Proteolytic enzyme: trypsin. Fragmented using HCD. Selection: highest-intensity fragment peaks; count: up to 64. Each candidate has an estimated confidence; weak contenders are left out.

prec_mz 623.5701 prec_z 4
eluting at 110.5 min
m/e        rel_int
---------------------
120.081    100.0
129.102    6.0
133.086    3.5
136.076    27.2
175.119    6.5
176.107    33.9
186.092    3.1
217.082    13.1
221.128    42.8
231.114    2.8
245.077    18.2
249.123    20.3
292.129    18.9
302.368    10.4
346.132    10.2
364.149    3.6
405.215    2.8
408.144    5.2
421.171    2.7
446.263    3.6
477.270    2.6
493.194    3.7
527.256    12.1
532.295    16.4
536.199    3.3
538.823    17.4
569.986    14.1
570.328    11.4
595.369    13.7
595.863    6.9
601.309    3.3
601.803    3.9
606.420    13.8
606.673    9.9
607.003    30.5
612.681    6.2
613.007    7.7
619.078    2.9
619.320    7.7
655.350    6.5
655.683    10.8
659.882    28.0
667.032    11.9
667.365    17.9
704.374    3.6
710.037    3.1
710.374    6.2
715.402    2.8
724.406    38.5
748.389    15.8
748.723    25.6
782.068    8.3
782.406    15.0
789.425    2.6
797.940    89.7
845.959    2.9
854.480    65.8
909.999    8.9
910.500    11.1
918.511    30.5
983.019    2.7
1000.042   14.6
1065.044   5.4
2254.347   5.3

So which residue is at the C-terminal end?
Arginine, written R.

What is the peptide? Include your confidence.
FTDEYQLFEELGKGAFSVVRR, high, 99%

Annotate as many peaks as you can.
175.119 y1 | 446.263 y8 2+ | 538.823 y10 2+ | 595.369 y11 2+ | 659.882 y12 2+ | 724.406 y13 2+ | 797.940 y14 2+ | 532.295 y14 3+ | 854.480 y15 2+ | 569.986 y15 3+ | 918.511 y16 2+ | 612.681 y16 3+ | 1000.042 y17 2+ | 667.032 y17 3+ | 710.037 y18 3+ | 748.389 y19 3+ | 782.068 y20 3+ | 249.123 b2 | 364.149 b3 | 493.194 b4 | 715.402 y13-H2O 2+ | 789.425 y14-NH3 2+ | 845.959 y15-NH3 2+ | 909.999 y16-NH3 2+ | 231.114 b2-H2O | 221.128 a2 | 619.078 prec-H2O 4+ | 619.320 prec-NH3 4+ | 217.082 int. TD | 245.077 int. DE | 292.129 int. YQ | 405.215 int. YQL | 408.144 int. DEY | 421.171 int. EYQ | 536.199 int. DEYQ | 120.081 F immonium | 136.076 Y immonium | 667.365 y17 3+ iso1 | 710.374 y18 3+ iso1 | 748.723 y19 3+ iso1 | 782.406 y20 3+ iso1 | 910.500 y16-NH3 2+ iso1

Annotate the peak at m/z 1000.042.
At m/z 1000.042 the ion is y17 2+, which denotes the last 17 residues (YQLFEELGKGAFSVVRR), charge 2+.

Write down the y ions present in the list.
y1, y8, y10, y11, y12, y13, y14, y15, y16, y17, y18, y19 and y20.